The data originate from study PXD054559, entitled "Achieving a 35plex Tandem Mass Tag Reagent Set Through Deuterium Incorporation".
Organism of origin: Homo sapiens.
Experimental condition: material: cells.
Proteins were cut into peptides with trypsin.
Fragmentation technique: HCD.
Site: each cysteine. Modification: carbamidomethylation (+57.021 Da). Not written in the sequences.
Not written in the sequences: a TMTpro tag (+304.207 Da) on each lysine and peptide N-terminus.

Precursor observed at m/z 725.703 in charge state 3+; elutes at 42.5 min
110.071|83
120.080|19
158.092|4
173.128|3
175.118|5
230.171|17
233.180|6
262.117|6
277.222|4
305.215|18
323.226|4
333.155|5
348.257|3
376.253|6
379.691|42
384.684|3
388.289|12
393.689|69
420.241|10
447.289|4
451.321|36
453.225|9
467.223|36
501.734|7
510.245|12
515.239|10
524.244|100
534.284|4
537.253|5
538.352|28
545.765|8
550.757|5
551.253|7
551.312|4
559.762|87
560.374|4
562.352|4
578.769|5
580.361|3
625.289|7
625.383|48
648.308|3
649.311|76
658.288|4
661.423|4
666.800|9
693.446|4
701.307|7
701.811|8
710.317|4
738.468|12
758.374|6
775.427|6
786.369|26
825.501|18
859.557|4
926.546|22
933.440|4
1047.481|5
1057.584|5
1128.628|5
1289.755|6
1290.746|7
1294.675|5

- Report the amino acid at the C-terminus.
  Lysine, symbol K.

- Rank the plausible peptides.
  DNDHFNAMTSLSSK (prob. 0.99)

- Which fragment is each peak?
  immonium H: 110.071
immonium F: 120.080
internal FN: 262.117
tag ion: 305.215
internal FNA: 333.155
b_4-H2O^2: 384.684
b_4^2: 393.689
b_1: 420.241
y_1: 451.321
b_5^2: 467.223
b_6-H2O^2: 515.239
b_6^2: 524.244
b_2: 534.284
y_2: 538.352
b_7-H2O^2: 550.757
b_7-NH3^2: 551.253
b_7^2: 559.762
b_8^2: 625.289
y_3: 625.383
b_3: 649.311
b_9-H2O^2: 666.800
b_10-H2O^2: 710.317
y_4: 738.468
a_4: 758.374
b_4: 786.369
y_5: 825.501
y_6: 926.546
b_5: 933.440
b_6: 1047.481
y_7: 1057.584
y_8: 1128.628

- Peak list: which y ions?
  y1, y2, y3, y4, y5, y6, y7 and y8.

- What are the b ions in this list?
  b1, b2, b3, b4, b5, b6, b7 and b8.

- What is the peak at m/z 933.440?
  m/z 933.440 is labelled b_5, which refers to the first 5 residues (DNDHF), charge 1+.